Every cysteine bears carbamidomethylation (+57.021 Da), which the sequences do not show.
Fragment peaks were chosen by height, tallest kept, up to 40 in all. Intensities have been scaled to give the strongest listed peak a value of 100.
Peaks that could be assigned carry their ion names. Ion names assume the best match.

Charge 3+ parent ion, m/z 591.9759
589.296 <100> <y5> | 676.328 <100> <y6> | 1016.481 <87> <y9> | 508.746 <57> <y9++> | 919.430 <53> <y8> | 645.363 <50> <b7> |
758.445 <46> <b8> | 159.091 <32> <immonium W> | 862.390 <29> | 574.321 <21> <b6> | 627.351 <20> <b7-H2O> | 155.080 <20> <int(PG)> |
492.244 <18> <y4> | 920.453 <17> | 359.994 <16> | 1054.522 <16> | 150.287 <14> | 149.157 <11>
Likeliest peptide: SKATSVALPGWSPSETR
Confidence in the match: 99%
Elemental formula: C77H124N22O26
Monoisotopic mass: 1772.9057 Da
Precursor mass error: +0.1 ppm
Bonds covered: 7 of 16
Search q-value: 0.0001
Precursor neutral mass: 1772.906 Da

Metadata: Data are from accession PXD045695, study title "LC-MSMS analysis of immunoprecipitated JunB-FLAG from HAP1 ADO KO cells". Sample origin: Homo sapiens. Sample details: strain: HAP1; material: cells; genotype: ADO knockout, transfected with JUNB-FLAG plasmid; health: chronic myelogenous leukemia derived cell line; treatment: non-targeting control siRNA; dose: 25 nM siRNA; medium: IMDM; extract: JUNB-FLAG immunoprecipitation (Flag-Trap), Arg-C digest. The measurements used Orbitrap Eclipse as the mass spectrometer and HCD for fragmentation.